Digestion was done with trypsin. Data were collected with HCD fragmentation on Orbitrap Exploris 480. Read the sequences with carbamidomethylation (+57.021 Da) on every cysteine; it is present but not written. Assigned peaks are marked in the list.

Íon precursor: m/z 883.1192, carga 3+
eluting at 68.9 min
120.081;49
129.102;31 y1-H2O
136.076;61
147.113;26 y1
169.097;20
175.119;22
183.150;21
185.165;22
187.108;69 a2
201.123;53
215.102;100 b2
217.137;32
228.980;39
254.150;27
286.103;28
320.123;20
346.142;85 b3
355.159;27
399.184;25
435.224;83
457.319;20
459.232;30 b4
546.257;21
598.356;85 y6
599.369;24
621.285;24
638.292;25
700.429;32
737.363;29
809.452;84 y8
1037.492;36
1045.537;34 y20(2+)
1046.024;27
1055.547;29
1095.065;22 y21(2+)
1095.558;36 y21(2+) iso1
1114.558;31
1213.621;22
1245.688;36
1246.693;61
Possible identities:
1. DVMIVTNALNDSLDHTVPNPPLGSK: 90%
Modifications: none; Precursor mass error: +1.3 ppm; Order not shown by the fragments: D1-V2, T6-V17, P18-N19, P20-S24